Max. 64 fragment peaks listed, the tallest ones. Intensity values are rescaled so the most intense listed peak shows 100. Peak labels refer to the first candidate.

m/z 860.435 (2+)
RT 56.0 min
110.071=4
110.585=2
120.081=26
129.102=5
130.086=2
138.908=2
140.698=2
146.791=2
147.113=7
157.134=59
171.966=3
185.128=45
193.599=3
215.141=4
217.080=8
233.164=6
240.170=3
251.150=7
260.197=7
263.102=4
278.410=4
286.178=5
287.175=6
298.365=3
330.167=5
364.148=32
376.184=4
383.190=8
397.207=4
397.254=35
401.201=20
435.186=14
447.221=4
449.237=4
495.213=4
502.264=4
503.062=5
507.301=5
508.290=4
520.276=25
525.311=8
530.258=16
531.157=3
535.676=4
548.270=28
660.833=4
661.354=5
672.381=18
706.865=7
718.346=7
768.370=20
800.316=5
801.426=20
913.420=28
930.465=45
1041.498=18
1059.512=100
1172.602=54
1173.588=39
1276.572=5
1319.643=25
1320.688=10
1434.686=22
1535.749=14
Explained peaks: y(8) at 1059.512; a(2) at 157.134; y(9) at 1172.602; y(7) at 930.465; b(2) at 185.128; y(3) at 397.254; int. TDF at 364.148; b(5) at 548.270; imm. F at 120.081; a(5) at 520.276; y(10) at 1319.643; y(11) at 1434.686; y(12)^2+ at 768.370; b(4) at 401.201; y(6) at 801.426; y(5) at 672.381; y(8)-H2O at 1041.498; y(8)^2+ at 530.258; y(12) at 1535.749; int. TD at 217.080; y(4) at 525.311; b(4)-H2O at 383.190; int. HL at 251.150; y(2) at 260.197; y(1) at 147.113; b(3) at 286.178; y(4)-H2O at 507.301; y(1)-H2O at 129.102; int. LTD at 330.167; b(6) at 661.354; int. LT at 215.141; imm. H at 110.071; int. DF at 263.102; int. DFI at 376.184; y(4)-NH3 at 508.290; y(1)-NH3 at 130.086
Best match: ALTDFIQ[Deamidated]EEFQHLK
Chance of being right: 0.99
Molecular formula: C79H118N18O25; Calculated mass: 1718.8516 Da; Bonds covered: 12 of 13; Taxon: Homo sapiens; Order not fixed by the main ion series: A1-L2

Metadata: The sample was sourced from Homo sapiens. Protein cleavage by trypsin. Acquired with HCD fragmentation.